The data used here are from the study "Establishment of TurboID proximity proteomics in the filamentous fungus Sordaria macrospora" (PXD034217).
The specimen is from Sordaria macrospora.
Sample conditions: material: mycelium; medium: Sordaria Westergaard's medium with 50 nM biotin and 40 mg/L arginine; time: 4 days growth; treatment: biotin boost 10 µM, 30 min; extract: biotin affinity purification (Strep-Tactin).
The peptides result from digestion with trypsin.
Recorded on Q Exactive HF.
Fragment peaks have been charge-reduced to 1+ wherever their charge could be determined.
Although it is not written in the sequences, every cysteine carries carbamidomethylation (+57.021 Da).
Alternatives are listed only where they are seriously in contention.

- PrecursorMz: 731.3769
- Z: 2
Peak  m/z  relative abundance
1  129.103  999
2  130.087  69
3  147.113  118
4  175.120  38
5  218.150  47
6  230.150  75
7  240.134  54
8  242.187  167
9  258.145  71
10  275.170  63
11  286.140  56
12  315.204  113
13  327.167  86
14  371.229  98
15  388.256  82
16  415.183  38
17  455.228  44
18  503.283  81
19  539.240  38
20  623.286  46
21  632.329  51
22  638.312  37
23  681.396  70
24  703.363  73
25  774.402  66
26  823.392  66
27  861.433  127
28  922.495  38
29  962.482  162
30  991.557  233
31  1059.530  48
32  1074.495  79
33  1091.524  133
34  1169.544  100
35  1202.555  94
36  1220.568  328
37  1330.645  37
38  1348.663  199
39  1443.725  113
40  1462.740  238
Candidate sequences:
- LKEETSAAEDLQK | confident
Modifications: none
Elemental formula: C61H104N16O25
Matched intensity: 66%
From protein: Uncharacterized protein (SMACR_03465, A0A8S8ZXP4)
Position in protein: 636-648
Precursor neutral mass: 1460.739 Da
Order taken from the database: none
Fragment annotation: 147.113 (y1), 275.170 (y2), 388.256 (y3), 503.283 (y4), 632.329 (y5), 703.363 (y6), 774.402 (y7), 861.433 (y8), 962.482 (y9), 1091.524 (y10), 1220.568 (y11), 1348.663 (y12), 242.187 (b2), 371.229 (b3), 1074.495 (b10), 129.103 (y1-H2O), 130.087 (y1-NH3), 258.145 (y2-NH3), 1202.555 (y11-H2O), 1330.645 (y12-H2O)